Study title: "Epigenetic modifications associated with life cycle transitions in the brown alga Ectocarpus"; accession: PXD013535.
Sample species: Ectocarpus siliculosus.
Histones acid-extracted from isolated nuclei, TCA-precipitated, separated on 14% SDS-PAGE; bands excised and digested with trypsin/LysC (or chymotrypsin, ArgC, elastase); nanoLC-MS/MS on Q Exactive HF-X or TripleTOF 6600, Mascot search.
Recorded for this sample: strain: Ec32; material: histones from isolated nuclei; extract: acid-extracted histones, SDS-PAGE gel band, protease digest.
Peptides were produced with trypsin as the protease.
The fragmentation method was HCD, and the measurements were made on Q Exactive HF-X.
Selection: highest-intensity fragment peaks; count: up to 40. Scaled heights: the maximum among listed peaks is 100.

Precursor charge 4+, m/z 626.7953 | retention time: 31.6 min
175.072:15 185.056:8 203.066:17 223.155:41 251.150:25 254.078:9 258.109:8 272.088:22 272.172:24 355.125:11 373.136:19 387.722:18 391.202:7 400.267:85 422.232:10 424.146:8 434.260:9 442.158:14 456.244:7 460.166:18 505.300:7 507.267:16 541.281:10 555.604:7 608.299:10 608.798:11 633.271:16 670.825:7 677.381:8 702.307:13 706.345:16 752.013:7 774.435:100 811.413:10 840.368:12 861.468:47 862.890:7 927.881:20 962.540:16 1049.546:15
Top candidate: HIGTGGMADTRDPDALDHEDPRK
Confidence: tentative
Assigned peaks: 400.27 is y3, 223.16 is a2, 251.15 is b2, 702.31 is b20^3, 840.37 is b9, 391.20 is y6^2, 752.01 is y21^3, 555.60 is y14^3
Likely also present: DSSTSPTAASLSK, 2+, precursor 626.31. Ions: 203.07 is b2, 434.26 is y4, 505.30 is y5, 677.38 is y7, 774.44 is y8, 861.47 is y9, 1049.55 is y11